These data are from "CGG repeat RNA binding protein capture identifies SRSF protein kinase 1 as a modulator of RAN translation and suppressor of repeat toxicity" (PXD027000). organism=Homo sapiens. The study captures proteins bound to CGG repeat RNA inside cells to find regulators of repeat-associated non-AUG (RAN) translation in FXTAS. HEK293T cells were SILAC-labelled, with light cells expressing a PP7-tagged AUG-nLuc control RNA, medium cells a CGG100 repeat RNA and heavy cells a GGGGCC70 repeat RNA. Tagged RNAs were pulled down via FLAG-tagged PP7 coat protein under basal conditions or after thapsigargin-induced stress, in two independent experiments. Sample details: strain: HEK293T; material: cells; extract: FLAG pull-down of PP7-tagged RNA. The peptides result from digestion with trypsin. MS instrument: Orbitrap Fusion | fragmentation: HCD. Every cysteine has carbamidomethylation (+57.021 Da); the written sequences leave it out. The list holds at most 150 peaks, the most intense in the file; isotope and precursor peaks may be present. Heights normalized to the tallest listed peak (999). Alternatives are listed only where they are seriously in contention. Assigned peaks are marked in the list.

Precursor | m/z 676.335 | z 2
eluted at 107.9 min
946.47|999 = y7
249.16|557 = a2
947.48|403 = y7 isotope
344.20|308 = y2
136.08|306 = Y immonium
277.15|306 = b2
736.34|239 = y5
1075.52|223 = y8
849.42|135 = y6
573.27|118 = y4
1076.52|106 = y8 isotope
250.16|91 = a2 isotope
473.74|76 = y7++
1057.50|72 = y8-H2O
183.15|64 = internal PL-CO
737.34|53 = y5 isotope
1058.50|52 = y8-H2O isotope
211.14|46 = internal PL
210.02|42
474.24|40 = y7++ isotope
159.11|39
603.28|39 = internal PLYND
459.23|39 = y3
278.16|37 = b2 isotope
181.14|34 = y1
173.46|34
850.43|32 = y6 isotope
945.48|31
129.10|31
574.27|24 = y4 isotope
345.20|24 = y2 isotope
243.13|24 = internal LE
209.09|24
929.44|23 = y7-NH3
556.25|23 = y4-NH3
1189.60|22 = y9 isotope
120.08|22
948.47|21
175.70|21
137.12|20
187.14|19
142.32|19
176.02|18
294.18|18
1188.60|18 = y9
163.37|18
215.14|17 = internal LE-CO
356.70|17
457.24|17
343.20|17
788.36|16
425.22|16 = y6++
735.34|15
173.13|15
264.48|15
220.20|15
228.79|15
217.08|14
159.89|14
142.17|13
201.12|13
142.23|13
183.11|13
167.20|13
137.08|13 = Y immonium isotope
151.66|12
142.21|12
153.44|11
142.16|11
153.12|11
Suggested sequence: YLEPLYNDYR[Label:13C(6)]
Match probability: 99%
Formula: C57[13C]6H88N14O19
Intensity explained: 87%
Backbone bonds with an ion: 9 of 9
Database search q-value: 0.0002
Organism: Homo sapiens
Precursor neutral mass: 1350.655 Da